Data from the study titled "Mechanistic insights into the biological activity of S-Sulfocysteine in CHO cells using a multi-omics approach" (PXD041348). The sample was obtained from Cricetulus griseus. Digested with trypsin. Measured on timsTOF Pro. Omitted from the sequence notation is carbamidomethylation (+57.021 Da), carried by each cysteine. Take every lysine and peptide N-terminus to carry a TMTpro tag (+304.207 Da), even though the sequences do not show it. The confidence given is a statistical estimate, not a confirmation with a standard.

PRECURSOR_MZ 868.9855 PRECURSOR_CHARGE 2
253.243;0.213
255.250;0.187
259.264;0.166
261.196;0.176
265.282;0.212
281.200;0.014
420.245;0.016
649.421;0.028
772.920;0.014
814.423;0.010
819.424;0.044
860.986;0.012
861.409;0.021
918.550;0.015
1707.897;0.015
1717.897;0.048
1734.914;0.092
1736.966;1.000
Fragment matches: 649.42 y3; 918.55 y6; 420.25 b1; 819.42 b6; 1736.97 precursor
Candidate: DGPSSAPATPTK
ID confidence: 90%
Calculated monoisotopic mass: 1735.9602 Da; Cleavages seen: 3 of 11; Source protein: Deubiquitinating protein VCPIP1 (Vcpip1, A0A8C2LPT1); Residues: 752-763